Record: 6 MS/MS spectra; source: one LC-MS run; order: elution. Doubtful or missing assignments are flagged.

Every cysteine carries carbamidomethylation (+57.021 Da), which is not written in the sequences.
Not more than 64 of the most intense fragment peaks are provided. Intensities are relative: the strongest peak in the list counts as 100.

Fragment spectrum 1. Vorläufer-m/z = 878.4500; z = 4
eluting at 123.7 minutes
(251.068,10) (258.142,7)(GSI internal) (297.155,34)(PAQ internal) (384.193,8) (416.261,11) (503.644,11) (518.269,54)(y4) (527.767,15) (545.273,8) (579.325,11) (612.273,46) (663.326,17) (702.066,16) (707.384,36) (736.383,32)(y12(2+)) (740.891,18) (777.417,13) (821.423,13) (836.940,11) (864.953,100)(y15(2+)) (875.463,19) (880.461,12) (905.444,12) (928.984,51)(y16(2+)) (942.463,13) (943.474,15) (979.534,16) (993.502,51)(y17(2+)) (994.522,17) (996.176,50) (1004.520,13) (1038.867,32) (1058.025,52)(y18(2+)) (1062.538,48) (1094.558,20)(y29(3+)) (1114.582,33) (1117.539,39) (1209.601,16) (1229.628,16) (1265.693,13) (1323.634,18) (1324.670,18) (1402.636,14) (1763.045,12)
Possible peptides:
1. LDPAQSASRENLLEEQGSIALRQEQIDNQTR at M+1 (prob. 90%)

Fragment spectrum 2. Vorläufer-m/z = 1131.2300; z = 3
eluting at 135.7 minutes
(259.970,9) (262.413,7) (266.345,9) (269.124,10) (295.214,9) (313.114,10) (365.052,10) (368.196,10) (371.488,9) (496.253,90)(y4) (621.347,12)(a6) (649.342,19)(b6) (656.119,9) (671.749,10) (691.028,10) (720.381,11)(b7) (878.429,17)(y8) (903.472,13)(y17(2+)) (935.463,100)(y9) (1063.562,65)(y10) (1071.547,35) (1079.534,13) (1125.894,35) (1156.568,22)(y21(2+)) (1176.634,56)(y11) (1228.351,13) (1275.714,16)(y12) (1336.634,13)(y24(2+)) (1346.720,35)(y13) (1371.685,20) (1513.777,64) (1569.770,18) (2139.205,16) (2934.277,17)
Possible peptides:
1. ILNNGHAFNVEFDDSQ(+0.98)DKAVLKGGPLDGTYR (prob. 80%)
2. ILNNGHAFNVEFDDSQDKAVLKGGPLDGTYR at M+1 (prob. 10%)

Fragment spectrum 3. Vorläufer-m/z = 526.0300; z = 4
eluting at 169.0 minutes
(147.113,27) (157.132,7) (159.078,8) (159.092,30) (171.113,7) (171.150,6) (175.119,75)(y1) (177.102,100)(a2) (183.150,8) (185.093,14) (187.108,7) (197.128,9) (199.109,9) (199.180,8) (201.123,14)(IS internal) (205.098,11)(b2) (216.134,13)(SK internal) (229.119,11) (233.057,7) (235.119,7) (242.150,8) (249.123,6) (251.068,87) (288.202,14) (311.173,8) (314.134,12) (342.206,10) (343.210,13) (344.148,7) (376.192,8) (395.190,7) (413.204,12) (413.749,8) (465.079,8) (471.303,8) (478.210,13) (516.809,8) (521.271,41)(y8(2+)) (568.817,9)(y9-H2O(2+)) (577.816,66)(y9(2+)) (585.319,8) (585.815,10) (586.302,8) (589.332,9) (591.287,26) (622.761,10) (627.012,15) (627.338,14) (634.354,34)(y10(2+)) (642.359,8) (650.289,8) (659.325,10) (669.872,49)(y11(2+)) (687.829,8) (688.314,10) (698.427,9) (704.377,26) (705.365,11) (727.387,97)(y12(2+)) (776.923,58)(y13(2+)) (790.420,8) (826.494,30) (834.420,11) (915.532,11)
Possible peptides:
1. GFESKVDAILNRISQMHR (prob. 90%)

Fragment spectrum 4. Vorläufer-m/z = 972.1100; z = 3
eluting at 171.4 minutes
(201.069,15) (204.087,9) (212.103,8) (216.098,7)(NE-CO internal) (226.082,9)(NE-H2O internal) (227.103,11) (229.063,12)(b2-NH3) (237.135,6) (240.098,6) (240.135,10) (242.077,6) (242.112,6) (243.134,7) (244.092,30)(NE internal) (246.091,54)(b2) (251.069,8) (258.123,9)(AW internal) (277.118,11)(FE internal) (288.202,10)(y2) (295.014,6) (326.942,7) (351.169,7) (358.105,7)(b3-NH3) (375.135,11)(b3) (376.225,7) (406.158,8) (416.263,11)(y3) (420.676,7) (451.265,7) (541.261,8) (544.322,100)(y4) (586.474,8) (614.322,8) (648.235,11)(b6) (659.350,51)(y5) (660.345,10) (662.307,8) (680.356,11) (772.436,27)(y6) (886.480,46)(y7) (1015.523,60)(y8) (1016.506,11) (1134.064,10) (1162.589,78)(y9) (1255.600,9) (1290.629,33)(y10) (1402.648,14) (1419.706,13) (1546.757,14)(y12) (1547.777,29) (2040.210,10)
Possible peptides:
1. MNESDAWFEEKQQQFENLDQQLR at M+1 (prob. 85%)

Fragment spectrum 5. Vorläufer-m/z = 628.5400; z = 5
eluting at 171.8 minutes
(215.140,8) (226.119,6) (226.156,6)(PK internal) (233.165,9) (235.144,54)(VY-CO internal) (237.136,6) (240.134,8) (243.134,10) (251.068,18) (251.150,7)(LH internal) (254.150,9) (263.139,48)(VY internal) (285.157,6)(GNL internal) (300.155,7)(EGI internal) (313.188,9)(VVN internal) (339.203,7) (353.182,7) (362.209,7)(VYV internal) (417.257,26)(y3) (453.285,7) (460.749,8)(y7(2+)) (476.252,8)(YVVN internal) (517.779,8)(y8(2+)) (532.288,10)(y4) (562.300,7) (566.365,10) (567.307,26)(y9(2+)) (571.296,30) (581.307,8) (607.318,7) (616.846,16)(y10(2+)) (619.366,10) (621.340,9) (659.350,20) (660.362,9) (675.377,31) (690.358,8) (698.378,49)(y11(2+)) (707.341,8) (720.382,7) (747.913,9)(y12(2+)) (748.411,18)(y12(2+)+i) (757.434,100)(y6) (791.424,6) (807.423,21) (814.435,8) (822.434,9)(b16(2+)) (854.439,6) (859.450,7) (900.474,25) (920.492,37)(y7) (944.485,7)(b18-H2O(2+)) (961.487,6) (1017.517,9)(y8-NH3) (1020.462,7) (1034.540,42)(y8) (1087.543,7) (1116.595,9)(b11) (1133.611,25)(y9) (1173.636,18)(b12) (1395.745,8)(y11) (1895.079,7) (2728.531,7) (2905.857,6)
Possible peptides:
1. LVEGILHAPDAGWGNLVYVVNYPKDNKR at M+1 (prob. 90%)

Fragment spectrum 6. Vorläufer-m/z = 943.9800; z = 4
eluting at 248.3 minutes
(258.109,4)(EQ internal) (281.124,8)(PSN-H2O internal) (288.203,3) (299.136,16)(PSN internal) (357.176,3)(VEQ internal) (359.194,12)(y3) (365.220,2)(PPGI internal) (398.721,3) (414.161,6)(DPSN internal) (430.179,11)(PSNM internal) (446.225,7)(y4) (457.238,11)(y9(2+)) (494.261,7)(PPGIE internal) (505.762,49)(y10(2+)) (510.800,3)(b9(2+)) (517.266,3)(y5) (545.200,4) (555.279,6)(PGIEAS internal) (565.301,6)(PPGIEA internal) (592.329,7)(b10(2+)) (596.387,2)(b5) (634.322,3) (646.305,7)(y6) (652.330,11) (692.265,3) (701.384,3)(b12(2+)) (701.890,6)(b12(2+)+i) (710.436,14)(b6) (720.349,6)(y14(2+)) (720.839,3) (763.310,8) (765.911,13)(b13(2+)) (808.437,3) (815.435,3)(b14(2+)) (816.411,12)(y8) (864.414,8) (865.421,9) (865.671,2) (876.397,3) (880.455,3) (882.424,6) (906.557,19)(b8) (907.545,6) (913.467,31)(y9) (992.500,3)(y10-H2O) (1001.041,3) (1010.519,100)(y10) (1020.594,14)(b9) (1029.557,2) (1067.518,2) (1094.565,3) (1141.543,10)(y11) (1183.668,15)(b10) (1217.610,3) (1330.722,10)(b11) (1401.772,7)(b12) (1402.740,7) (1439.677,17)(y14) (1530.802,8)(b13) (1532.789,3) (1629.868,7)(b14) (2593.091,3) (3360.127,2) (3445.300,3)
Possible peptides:
1. LVLNRNPVNYFAEVEQIAFDPSNMPPGIEASPDK at M+1 (prob. 85%)

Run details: The specimen is from Homo sapiens. Experimental condition: material: colon mucosa biopsy (sigmoid); clinical group: ulcerative colitis (non-inflamed tissue); method: nanoLC C18, Q Exactive Plus, positive DDA, label-free. Enzyme: trypsin. Peptides were fragmented with HCD.